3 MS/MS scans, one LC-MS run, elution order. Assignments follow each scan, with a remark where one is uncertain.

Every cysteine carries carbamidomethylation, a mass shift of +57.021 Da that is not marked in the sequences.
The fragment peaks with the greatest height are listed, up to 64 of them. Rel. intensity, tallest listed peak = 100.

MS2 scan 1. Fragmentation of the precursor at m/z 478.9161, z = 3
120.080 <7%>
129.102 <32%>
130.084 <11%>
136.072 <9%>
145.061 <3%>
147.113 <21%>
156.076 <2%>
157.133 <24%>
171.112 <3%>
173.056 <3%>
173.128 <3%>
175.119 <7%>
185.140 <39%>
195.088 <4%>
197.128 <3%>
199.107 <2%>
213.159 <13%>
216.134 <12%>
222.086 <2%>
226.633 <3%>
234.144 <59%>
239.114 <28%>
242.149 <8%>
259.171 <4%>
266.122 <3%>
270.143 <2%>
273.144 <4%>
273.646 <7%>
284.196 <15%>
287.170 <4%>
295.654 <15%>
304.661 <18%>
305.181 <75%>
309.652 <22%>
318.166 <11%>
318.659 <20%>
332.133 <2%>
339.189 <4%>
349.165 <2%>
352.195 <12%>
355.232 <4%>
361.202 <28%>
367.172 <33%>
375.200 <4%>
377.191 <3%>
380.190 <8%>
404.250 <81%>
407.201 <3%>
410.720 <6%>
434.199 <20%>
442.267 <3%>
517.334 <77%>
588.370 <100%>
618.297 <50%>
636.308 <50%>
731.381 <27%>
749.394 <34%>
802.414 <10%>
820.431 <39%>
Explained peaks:
147.11,y1 +K
234.14,y2 +S
305.18,y3 +A
404.25,y4 +V
517.33,y5 +L
259.17,y5++
588.37,y6 +A
239.11,b2 +TH
367.17,b3 +Q
129.10,y1-H2O
130.08,y1-NH3
216.13,y2-H2O
287.17,y3-H2O
349.17,b3-H2O
636.31,b6-H3PO4
318.66,b6-H3PO4++
749.39,b7-H3PO4
375.20,b7-H3PO4++
820.43,b8-H3PO4
410.72,b8-H3PO4++
171.11,internal-VA
213.16,internal-LV
242.15,internal-QL
266.12,internal-HQ
284.20,internal-ALV
355.23,internal-ALVA
Proposed peptide: THQLS[Phospho]SLALVASK
Probability: 75%
Other contenders: THQLSS[Phospho]LALVASK 20%
Too few site-determining ions to place the modification firmly.

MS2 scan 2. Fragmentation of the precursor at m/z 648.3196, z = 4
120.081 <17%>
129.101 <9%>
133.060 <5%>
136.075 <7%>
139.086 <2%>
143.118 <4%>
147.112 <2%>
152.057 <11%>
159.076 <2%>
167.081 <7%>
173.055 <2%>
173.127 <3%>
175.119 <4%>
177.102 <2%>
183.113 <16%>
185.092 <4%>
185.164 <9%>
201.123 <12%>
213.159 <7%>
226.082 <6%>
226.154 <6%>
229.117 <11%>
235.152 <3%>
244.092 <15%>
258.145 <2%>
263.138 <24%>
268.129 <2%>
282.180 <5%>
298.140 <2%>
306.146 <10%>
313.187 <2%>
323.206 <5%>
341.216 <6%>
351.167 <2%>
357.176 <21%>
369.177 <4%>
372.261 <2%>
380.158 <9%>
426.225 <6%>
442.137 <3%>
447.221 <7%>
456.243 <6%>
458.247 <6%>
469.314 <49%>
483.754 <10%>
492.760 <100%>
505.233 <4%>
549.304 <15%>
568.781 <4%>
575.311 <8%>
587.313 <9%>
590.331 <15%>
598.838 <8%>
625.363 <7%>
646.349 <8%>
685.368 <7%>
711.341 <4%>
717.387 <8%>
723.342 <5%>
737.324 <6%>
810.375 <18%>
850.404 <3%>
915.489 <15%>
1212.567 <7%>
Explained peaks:
147.11,y1 +K
372.26,y3 +PK
469.31,y4 +P
723.34,y6 +SS[Phospho]
810.38,y7 +S
229.12,b2 +LD
357.18,b3 +Q
456.24,b4 +V
129.10,y1-H2O
625.36,y6-H3PO4
313.19,y6-H3PO4++
201.12,a2
258.15,internal-VTG
306.15,internal-TGF
323.21,internal-PPK
447.22,internal-FLGE
120.08,imm. F
Proposed peptide: LDQVTGFLGEHGQLDGLSSS[Phospho]PPKK
Probability: 65%
Other contenders: LDQVTGFLGEHGQLDGLSS[Phospho]SPPKK 20%
Too few site-determining ions to place the modification firmly.

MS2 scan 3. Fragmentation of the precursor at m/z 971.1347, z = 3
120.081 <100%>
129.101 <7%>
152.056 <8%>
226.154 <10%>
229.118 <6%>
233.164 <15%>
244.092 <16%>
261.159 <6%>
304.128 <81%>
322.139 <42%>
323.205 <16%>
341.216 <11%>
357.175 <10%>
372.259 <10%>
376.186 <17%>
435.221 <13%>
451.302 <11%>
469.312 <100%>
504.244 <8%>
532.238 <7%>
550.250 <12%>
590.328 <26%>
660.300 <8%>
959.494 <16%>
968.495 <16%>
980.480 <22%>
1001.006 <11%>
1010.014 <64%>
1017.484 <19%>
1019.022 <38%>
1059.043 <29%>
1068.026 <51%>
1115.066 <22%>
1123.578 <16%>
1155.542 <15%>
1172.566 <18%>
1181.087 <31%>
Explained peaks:
372.26,y3 +PKK
469.31,y4 +P
980.48,y9
1017.48,y19++
322.14,b3 +SSF
435.22,b4 +L
550.25,b5 +D
129.10,y1-H2O
451.30,y4-H2O
968.50,y19-H3PO4++
1019.02,y20-H3PO4++
1172.57,y22-H2O++
304.13,b3-H2O
532.24,b5-H2O
660.30,b6-H2O
226.15,internal-PK
229.12,internal-LD
233.16,internal-FL-CO
244.09,internal-DQ
261.16,internal-FL
323.21,internal-PPK
357.18,internal-LDQ
376.19,internal-FLD
504.24,internal-FLDQ
120.08,imm. F
Proposed peptide: SSFLDQVTGFLGEHGQLDGLSSS[Phospho]PPKK
Probability: 70%
Other contenders: SSFLDQVTGFLGEHGQLDGLS[Phospho]SSPPKK 10%; SSFLDQVTGFLGEHGQLDGLSS[Phospho]SPPKK 10%
Too few site-determining ions to place the modification firmly.

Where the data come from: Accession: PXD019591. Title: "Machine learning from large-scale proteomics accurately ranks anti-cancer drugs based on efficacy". Origin (species): Homo sapiens. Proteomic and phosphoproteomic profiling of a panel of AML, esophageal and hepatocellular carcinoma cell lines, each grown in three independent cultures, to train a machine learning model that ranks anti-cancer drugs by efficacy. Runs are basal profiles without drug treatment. Digestion of the proteins employed trypsin. For these measurements the instrument was Q Exactive Plus.